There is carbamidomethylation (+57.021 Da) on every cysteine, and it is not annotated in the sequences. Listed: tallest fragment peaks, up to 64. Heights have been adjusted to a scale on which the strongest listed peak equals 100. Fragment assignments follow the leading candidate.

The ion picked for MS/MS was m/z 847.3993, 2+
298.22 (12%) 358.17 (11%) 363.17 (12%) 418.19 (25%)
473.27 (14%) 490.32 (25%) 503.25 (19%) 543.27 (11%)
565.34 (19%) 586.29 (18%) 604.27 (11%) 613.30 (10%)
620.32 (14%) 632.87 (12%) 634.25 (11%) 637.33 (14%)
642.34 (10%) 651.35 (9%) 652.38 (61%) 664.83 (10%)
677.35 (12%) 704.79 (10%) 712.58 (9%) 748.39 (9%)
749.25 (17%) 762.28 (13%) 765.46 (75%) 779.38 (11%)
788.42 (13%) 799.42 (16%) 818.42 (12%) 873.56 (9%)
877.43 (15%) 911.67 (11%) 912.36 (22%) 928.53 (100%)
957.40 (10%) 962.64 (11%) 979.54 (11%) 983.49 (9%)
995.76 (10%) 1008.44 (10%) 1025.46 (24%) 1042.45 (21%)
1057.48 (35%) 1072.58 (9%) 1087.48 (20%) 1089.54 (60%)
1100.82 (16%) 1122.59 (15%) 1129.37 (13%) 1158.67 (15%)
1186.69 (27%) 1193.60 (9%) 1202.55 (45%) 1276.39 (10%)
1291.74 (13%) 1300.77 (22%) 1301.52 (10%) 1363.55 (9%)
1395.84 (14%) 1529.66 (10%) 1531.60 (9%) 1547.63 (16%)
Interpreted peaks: y4 = 418.19; y5 = 565.34; b5 = 637.33; y6 = 652.38; y7-17 or b6-18 = 748.39; b6-17 = 749.25; y7 = 765.46; b7-17 = 912.36; y8 = 928.53; b8-17 = 1025.46; b8 = 1042.45; y9 = 1057.48; b9 = 1129.37; y10 = 1186.69; b10 = 1276.39; y11 = 1300.77; b11 = 1363.55; b13-18 = 1529.66; b13 = 1547.63
Candidate: DMFNEEYLSFSAIK
Chance of being right: 99%
Lower-ranked matches: none in contention
Modified residues: none
Elemental formula: C77H112N16O25S
Precursor error: +8.0 ppm
Share of listed intensity explained: 45%
Bond coverage: 10 of 13
Residues whose order the peaks leave open: D1-F3, A12-I13

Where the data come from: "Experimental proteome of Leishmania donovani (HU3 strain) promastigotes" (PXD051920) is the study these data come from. The sample material stems from Leishmania donovani. Recorded for this sample: strain: HU3; material: promastigote cells; time: mid-logarithmic growth phase; medium: RPMI with 10% fetal bovine serum and hemin. The protease used was trypsin. MS used: LTQ Orbitrap Velos. Expect fragment mass errors of up to 0.5 m/z.